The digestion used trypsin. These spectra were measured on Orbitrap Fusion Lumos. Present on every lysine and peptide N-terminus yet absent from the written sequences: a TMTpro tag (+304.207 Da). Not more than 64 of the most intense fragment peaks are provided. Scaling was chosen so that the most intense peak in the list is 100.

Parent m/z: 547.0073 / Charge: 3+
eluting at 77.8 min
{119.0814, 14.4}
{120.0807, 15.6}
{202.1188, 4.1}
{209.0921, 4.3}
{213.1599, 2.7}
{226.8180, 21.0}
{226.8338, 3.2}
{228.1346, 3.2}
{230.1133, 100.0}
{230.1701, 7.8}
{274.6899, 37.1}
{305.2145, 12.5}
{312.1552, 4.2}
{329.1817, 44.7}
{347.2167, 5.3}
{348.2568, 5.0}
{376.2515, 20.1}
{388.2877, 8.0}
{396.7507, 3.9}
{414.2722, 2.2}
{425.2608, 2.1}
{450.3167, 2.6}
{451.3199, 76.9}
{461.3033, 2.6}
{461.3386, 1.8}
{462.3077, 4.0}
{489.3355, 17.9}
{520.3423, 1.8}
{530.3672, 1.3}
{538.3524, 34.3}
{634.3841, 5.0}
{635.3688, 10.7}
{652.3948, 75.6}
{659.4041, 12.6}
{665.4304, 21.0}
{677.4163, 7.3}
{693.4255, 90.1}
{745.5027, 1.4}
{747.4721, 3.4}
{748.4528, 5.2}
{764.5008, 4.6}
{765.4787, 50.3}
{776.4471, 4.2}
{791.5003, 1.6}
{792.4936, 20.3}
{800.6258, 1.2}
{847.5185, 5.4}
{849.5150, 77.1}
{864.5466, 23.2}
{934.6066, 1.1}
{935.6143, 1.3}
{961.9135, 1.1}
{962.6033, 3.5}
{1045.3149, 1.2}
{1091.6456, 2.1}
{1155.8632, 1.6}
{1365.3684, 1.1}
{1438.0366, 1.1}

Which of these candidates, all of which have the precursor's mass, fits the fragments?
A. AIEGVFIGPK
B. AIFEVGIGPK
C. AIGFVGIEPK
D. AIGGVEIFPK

(C)

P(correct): 0.99
Peak identities:
- 120.0807: immonium F
- 274.6899: y(2)++
- 305.2145: whole tag
- 348.2568: a(1)
- 376.2515: b(1)
- 451.3199: y(1)
- 461.3386: a(2)
- 489.3355: b(2)
- 659.4041: y(3)-H2O
- 665.4304: a(4)
- 677.4163: y(3)
- 693.4255: b(4)
- 764.5008: a(5)
- 792.4936: b(5)
- 847.5185: y(5)
- 849.5150: b(6)
- 934.6066: a(7)
- 935.6143: a(7) isotope
- 962.6033: b(7)
- 1091.6456: b(8)